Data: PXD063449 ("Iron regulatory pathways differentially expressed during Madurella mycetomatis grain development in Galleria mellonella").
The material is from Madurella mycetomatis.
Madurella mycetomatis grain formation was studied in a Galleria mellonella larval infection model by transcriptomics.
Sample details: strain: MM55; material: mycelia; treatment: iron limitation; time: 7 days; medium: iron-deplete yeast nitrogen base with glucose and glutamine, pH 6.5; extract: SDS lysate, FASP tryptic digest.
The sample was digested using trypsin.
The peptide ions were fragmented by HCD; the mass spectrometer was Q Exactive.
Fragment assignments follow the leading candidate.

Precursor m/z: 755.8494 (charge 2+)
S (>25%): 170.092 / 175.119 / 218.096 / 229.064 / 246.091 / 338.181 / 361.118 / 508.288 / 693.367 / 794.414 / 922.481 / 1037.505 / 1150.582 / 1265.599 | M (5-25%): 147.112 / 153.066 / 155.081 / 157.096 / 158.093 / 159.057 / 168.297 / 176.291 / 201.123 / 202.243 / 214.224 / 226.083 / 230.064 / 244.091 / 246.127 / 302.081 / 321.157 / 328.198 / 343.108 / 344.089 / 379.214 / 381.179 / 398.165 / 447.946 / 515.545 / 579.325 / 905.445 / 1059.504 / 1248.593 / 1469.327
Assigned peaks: y1 = 175.119, y2 = 338.181, y4 = 508.288, y5 = 579.325, y6 = 693.367, y7 = 794.414, y8 = 922.481, y9 = 1037.505, y10 = 1150.582, y11 = 1265.599, b2 = 246.091, b3 = 361.118, y1-17 = 158.093, y2-17 = 321.157, y8-17 = 905.445, y11-17 = 1248.593, b2-17 = 229.064, b3-18 = 343.108, b3-17 = 344.089, a2 = 218.096, int DQ = 244.091
Candidate sequences:
  NMDIDQTNAAVYR	very high
Calculated mass: 1509.6882 Da; Precursor error: -2.6 ppm; Bond coverage: 10 of 12; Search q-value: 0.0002; Source protein: Cys-Gly metallodipeptidase dug1 (MMYC01_205221, A0A175W7S5); Protein positions: 346-358; Species: Madurella mycetomatis; Termini: one end was not made by the enzyme; Residues whose order the peaks leave open: N1-M2, A10-V11